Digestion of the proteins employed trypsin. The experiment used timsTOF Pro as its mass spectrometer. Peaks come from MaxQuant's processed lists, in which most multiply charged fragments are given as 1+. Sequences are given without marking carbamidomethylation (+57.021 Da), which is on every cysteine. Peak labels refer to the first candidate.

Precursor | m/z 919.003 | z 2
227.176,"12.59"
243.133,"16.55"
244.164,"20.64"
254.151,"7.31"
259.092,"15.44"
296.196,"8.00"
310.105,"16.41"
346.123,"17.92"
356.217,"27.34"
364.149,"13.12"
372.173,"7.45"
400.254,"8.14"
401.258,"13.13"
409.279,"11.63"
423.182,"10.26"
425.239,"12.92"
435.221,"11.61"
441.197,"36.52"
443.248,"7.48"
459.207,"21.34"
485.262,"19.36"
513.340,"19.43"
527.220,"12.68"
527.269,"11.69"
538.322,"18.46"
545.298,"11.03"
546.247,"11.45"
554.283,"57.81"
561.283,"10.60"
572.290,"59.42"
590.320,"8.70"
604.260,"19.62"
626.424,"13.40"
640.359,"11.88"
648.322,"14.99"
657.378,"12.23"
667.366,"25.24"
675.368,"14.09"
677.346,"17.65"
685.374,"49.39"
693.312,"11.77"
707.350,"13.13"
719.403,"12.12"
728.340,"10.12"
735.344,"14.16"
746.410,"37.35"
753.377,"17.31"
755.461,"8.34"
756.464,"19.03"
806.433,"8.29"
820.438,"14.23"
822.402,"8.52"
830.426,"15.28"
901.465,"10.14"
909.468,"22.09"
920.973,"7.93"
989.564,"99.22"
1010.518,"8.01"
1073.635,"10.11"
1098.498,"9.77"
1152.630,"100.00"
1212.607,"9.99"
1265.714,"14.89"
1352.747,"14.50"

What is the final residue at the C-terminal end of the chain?
Lysine (K).

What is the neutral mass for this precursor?
The neutral mass is 1835.991 Da, from (m/z − 1.00728) × 2.

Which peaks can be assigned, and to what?
y2 244.164 | y4 400.254 | y5 513.340 | y6 626.424 | y7 755.461 | y9 989.564 | y10 1152.630 | y11 1265.714 | y12 1352.747 | b2 227.176 | b3 356.217 | b4 485.262 | b5 572.290 | b6 685.374 | b5-18 554.283 | b6-18 667.366 | b7-18 830.426 | b8-18 901.465 | a6 657.378 | internal-LE 243.133 | internal-GVP 254.151 | internal-EE 259.092 | internal-EES 346.123 | internal-AYE 364.149 | internal-LEE 372.173 | internal-SLYA 435.221 | internal-LEES 459.207

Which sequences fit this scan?
ILEESLYAYEILGVPK
P(correct): 99%

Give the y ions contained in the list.
y2, y4, y5, y6, y7, y9, y10, y11 and y12.

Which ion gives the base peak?
m/z 1152.630 is y10: the last 10 residues (YAYEILGVPK), charge 1+.

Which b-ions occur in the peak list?
b2, b3, b4, b5 and b6.